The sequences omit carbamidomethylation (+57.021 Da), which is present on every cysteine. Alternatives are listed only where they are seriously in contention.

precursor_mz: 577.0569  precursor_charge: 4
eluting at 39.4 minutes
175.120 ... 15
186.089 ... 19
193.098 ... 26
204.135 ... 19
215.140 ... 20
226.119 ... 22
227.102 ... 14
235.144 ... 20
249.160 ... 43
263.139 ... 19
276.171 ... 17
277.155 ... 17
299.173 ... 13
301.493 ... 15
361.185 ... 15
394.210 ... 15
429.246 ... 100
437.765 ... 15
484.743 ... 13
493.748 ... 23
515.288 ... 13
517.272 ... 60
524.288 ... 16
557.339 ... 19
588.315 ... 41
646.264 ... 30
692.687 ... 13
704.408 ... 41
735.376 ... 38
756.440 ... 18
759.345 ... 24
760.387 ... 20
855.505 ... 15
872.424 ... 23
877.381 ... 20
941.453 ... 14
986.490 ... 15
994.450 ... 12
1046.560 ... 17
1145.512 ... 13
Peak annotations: {"y2 +GK": 204.14, "y4 +PQ": 429.25, "y5 +K": 557.34, "y6 +F": 704.41, "y8²⁺ +GI": 437.77, "y10 +N[+0.9840]G": 1046.56, "y20³⁺": 692.69, "y21³⁺ +K": 735.38, "b7": 760.39}
Sequence: TKGMERGDLLSAN[+0.9840]GGIFKPQGK, 0.80 / another sequence or form, 0.20

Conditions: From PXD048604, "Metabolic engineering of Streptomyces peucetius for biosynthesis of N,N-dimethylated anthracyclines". Species: Streptomyces peucetius subsp. caesius. The protease used was trypsin. Peptides were fragmented with HCD and the spectra were recorded on Q Exactive HF.